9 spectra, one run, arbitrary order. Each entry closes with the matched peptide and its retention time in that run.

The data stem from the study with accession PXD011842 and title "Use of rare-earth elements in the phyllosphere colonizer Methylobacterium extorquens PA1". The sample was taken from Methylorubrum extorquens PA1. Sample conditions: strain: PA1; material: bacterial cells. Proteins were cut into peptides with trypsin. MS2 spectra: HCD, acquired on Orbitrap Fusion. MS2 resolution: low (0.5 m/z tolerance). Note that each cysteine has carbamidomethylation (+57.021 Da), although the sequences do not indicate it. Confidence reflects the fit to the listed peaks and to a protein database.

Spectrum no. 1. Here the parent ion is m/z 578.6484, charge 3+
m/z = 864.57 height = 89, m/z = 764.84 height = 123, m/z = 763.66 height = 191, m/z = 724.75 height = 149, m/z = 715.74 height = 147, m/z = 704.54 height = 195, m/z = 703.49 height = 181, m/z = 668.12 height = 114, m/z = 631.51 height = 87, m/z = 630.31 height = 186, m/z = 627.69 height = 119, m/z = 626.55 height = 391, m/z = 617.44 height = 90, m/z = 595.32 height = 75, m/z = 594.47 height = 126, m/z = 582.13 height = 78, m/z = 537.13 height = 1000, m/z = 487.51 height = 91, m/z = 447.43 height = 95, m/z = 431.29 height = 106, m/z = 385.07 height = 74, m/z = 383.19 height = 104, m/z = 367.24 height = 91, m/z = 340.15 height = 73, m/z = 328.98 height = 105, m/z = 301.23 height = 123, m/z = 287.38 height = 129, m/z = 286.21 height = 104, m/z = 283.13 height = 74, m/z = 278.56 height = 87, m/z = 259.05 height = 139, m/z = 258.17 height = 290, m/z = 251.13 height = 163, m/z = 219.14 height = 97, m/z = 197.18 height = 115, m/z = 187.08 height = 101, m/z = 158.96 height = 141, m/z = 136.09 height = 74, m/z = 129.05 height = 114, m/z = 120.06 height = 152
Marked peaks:
  626.55 y6
  763.66 y7 +H
  537.13 y10 2+ +PVI
  630.31 y12 2+ +AD
  703.49 y13 2+ +F
  187.08 b2 +AD
  258.17 b3 +A
  301.23 a4
  594.47 y11 2+ or b12-H2O 2+
  120.06 Imm-F
  627.69 y6 isotope
  764.84 y7 isotope
Likeliest peptide: ADAAFADPVIHPLVAAR
Match confidence: very high, 99%
tR = 66.8 min

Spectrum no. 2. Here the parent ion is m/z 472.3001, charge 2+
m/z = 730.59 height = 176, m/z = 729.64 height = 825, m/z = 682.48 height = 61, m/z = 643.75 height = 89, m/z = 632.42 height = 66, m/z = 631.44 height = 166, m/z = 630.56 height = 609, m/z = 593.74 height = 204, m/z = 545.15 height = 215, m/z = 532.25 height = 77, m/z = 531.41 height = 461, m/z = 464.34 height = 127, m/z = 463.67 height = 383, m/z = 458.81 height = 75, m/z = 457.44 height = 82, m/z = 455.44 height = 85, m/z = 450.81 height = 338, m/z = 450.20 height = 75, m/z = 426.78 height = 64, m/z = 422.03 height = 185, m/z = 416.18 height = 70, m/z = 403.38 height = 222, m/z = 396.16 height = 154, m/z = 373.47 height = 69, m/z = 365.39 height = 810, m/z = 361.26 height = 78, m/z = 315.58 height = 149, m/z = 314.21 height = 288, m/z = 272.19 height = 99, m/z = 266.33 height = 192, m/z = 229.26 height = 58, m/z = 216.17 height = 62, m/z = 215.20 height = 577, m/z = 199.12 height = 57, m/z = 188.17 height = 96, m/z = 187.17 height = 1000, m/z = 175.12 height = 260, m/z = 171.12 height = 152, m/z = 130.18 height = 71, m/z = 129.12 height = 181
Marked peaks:
  175.12 y1 +R
  403.38 y3 +VE
  531.41 y4 +K
  266.33 y4 2+
  630.56 y5 +V
  729.64 y6 +V
  365.39 y6 2+
  422.03 y7 2+ +I
  215.20 b2 +TI
  314.21 b3 +V
  187.17 a2
  463.67 parent-H2O 2+
  532.25 y4 isotope
  631.44 y5 isotope
  730.59 y6 isotope
Likeliest peptide: TIVVKVER
Match confidence: very high, 99%
tR = 24.3 min

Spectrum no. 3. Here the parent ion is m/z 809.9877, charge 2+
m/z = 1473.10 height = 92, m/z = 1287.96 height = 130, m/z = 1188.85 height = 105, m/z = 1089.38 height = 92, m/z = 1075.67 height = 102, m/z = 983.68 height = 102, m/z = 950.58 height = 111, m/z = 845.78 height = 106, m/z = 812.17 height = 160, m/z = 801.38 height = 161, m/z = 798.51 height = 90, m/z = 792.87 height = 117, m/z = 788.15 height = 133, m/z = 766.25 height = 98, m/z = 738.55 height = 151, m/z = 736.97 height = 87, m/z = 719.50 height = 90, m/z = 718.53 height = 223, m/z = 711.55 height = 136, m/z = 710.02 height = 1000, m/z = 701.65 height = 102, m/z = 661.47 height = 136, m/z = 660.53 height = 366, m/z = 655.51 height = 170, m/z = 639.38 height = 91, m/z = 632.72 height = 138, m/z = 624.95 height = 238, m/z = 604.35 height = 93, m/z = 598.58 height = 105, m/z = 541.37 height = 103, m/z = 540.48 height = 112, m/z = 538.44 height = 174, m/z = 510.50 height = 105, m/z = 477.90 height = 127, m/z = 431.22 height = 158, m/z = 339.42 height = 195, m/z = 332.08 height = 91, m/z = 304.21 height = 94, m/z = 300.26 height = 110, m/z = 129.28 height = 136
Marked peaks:
  332.08 y4
  431.22 y5 +V
  624.95 y13 2+
  660.53 y14 2+ +A
  300.26 b3 +GLE
  1075.67 b11
  538.44 b11 2+
  1188.85 b12 +I
  1287.96 b13 +V
  701.65 b15 2+ +GG
  1473.10 b16 +A
  129.28 y1-H2O
  598.58 y7-NH3
  711.55 y8-NH3
  801.38 parent-H2O 2+
Likeliest peptide: GLEAPARPVIAIVGGAK
Match confidence: very high, 99%
tR = 60.5 min

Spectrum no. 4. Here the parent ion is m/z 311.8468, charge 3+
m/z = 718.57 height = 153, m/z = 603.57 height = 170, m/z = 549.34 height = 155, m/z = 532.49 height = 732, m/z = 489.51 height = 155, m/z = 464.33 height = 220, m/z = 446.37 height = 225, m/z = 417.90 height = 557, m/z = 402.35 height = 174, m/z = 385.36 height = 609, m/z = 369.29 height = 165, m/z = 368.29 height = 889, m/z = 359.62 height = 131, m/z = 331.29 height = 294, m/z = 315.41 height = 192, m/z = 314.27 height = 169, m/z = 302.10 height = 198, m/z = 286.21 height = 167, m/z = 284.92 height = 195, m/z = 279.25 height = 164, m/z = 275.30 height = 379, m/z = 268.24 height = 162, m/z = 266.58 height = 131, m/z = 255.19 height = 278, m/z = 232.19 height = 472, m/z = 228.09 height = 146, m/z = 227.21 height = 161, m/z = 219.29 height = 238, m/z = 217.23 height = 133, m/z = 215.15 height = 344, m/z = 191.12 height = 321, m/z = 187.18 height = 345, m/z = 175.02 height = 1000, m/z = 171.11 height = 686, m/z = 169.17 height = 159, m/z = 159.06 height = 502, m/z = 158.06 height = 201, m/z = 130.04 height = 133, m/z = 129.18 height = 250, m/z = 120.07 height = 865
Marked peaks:
  175.02 y1 +R
  331.29 y2 +R
  402.35 y3 +A
  549.34 y4 +F
  275.30 y4 2+
  368.29 y6 2+ +DA
  417.90 y7 2+ +V
  279.25 y7 3+
  314.27 b3 +VVD
  385.36 b4 +A
  532.49 b5 +F
  171.11 a2
  286.21 a3
  603.57 b6 or y5-NH3
  120.07 Imm-F
Likeliest peptide: VVDAFARR
Match confidence: very high, 99%
tR = 21.2 min

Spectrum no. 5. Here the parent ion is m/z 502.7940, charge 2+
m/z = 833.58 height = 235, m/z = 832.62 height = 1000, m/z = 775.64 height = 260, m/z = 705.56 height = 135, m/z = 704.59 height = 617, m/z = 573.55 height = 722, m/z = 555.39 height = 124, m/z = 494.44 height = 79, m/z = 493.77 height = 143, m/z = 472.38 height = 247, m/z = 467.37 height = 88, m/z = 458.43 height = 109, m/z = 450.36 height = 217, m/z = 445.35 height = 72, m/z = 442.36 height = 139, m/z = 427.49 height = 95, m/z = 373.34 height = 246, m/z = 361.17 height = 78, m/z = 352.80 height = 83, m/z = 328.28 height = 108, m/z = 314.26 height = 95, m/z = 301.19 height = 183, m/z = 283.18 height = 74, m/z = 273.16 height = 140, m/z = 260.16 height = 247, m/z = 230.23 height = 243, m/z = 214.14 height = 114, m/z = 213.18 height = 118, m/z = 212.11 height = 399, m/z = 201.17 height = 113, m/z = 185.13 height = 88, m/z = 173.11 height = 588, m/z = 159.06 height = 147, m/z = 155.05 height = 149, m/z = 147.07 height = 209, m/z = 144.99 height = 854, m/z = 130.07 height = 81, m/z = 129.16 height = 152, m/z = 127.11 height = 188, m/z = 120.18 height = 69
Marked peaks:
  147.07 y1 +K
  260.16 y2 +L
  373.34 y3 +L
  472.38 y4 +V
  573.55 y5 +T
  704.59 y6 +M
  352.80 y6 2+
  775.64 y7 +A
  832.62 y8 +G
  467.37 y9 2+ +T
  173.11 b2 +AT
  230.23 b3 +G
  301.19 b4 +A
  129.16 y1-H2O
  555.39 y5-H2O
  155.05 b2-H2O
  212.11 b3-H2O
  283.18 b4-H2O
  144.99 a2
  273.16 a4
  493.77 parent-H2O 2+
  705.56 y6 isotope
  833.58 y8 isotope
Likeliest peptide: ATGAMTVLLK
Match confidence: very high, 99%
tR = 53.2 min

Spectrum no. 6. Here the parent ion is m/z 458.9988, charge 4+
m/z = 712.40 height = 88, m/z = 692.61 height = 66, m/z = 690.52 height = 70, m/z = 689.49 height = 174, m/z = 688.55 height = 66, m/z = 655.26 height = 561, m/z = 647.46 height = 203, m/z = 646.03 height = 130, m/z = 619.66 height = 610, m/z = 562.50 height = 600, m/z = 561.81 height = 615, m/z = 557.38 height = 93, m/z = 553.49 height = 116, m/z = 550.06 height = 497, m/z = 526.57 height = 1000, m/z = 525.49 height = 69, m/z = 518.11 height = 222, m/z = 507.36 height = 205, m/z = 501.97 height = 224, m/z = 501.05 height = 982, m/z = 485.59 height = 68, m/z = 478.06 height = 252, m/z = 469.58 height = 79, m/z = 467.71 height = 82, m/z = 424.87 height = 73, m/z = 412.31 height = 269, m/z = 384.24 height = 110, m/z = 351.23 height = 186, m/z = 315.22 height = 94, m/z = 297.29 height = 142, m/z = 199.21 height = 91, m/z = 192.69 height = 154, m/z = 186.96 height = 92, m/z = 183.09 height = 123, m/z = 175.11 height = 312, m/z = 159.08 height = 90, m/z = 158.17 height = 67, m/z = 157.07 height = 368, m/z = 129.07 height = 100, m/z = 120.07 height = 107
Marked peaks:
  175.11 y1 +R
  526.57 y8 2+
  561.81 y9 2+ +A
  619.66 y10 2+ +D
  655.26 y11 2+ +A
  315.22 b4
  412.31 b5 +P
  525.49 b6 +L
  562.50 b12 2+
  646.03 y11-H2O 2+
  297.29 b4-H2O
  129.07 a2
  384.24 a5
  157.07 b2 or y1-H2O
  507.36 b6-H2O or y13 3+
  120.07 Imm-F
Likeliest peptide: VGASPLADAPPFRELHR
Match confidence: very high, 99%
tR = 54.4 min

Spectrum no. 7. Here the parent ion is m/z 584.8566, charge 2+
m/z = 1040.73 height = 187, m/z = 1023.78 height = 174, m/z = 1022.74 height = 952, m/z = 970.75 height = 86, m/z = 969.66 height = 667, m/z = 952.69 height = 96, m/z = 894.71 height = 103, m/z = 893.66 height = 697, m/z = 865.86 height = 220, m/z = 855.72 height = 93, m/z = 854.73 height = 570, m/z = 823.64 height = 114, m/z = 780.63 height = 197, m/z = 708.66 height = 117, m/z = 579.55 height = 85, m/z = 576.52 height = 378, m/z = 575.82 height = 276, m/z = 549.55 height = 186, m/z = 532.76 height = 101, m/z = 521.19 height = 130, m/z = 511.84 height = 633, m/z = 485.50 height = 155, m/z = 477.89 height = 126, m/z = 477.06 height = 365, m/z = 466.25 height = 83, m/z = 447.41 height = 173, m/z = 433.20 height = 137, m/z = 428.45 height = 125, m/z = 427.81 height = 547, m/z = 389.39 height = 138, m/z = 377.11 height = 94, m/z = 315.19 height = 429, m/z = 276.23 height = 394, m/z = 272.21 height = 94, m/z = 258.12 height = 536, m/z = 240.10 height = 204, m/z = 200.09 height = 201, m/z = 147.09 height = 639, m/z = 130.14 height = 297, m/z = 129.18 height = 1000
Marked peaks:
  147.09 y1 +K
  276.23 y2 +E
  389.39 y3 +I
  854.73 y7
  427.81 y7 2+
  969.66 y8 +D
  485.50 y8 2+
  549.55 y9 2+ +K
  200.09 b2 +AK
  315.19 b3 +D
  428.45 b4 +L
  780.63 b7 +RPV
  893.66 b8 +I
  447.41 b8 2+
  1022.74 b9 +E
  511.84 b9 2+
  129.18 y1-H2O
  952.69 y8-NH3
  575.82 parent-H2O 2+
  855.72 y7 isotope
  894.71 b8 isotope
  970.75 y8 isotope
  1023.78 b9 isotope
Likeliest peptide: AKDLRPVIEK
Match confidence: very high, 99%
tR = 18.3 min

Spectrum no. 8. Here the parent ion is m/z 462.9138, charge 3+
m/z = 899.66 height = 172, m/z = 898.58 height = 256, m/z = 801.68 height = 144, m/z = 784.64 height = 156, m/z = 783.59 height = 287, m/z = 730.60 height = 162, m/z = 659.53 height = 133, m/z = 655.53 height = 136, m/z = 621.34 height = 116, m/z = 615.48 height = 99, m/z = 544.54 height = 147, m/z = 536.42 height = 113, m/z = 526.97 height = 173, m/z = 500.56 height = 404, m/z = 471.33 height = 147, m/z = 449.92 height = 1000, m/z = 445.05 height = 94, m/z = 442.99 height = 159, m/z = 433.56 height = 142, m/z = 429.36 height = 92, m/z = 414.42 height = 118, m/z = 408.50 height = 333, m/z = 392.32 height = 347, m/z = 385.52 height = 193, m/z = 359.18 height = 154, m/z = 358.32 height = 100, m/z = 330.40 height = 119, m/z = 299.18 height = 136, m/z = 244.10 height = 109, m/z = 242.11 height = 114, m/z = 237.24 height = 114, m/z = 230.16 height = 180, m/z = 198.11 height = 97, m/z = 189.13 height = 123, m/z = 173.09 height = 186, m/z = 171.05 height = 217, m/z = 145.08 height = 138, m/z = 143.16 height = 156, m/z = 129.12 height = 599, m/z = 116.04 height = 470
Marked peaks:
  116.04 y1 +P
  244.10 y2 +K
  237.24 y4 2+ +TK
  659.53 y6 +GE
  330.40 y6 2+
  730.60 y7 +A
  801.68 y8 +A
  898.58 y9 +P
  449.92 y9 2+
  500.56 y10 2+ +T
  129.12 b2 +AG
  392.32 y8-H2O 2+
  526.97 y11-H2O 2+
  198.11 b3-H2O
  299.18 b4-H2O
  471.33 b6-H2O
  899.66 y9 isotope
Likeliest peptide: AGSTATPAAGETKKP
Match confidence: very high, 99%
tR = 11.1 min

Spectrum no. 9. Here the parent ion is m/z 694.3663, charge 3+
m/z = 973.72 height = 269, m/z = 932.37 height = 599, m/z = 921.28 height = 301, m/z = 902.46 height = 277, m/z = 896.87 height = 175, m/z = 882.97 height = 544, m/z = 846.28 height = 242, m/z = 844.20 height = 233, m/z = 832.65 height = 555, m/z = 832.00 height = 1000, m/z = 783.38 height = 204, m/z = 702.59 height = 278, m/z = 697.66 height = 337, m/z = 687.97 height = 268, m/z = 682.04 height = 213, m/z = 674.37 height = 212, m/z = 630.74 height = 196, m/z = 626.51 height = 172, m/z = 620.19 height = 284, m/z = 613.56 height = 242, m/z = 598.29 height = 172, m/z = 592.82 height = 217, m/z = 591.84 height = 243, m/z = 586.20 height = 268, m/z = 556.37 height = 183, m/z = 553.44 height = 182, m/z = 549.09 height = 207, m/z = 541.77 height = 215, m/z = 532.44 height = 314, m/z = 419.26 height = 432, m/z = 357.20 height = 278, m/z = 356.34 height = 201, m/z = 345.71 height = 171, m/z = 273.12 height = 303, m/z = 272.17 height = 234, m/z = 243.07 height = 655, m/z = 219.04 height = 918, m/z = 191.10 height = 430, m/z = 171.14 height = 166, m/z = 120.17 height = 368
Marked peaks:
  272.17 y2 +PR
  532.44 y4 +LF
  674.37 y6 +AA
  902.46 y8 +VE
  973.72 y9 +A
  697.66 y13 2+
  783.38 y15 2+ +GD
  932.37 y18 2+ +VTP
  219.04 b2 +FA
  191.10 a2
  419.26 y3 or b4
  832.00 y16 2+ or b17 2+
  120.17 Imm-F
Likeliest peptide: FAVTPGDPSHVAVEAALFPR
Match confidence: very high, 99%
tR = 78.7 min